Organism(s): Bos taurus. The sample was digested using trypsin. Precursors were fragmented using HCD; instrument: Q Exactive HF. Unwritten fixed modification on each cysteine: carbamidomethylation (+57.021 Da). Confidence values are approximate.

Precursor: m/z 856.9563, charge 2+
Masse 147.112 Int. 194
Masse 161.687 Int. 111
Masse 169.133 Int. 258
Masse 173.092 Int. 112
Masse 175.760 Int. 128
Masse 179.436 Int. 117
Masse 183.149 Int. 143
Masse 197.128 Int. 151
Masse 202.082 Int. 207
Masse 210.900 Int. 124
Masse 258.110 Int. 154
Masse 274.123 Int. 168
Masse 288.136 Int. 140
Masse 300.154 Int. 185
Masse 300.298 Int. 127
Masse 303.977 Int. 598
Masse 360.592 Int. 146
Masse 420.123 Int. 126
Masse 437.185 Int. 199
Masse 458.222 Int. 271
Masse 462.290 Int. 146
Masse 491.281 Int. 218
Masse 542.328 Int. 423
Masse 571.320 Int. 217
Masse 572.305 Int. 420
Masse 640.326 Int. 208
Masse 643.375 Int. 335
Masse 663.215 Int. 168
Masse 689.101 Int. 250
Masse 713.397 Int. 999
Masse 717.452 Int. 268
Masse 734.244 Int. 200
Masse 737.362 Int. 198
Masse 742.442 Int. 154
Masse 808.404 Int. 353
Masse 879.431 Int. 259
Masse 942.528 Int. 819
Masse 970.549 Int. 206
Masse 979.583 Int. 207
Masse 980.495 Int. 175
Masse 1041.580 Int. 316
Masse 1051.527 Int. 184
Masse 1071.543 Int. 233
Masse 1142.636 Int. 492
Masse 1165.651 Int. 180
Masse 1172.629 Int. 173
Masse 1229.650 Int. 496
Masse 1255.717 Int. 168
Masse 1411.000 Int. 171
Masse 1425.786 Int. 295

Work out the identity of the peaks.
147.112: y1
542.328: y5
643.375: y6
742.442: y7
970.549: y9
1172.629: y11
1229.650: y12
288.136: b2
300.154: int(ADL)

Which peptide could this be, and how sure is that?
WTPVGMADLVTPAQVK
Certainty: 99%
Probable co-eluting peptide: LCYVALDFEQEM[+15.9949]ATAASSSSLEK (3+), giving b2 274.123, b3 437.185, y7 737.362, y8 808.404, y11 1051.527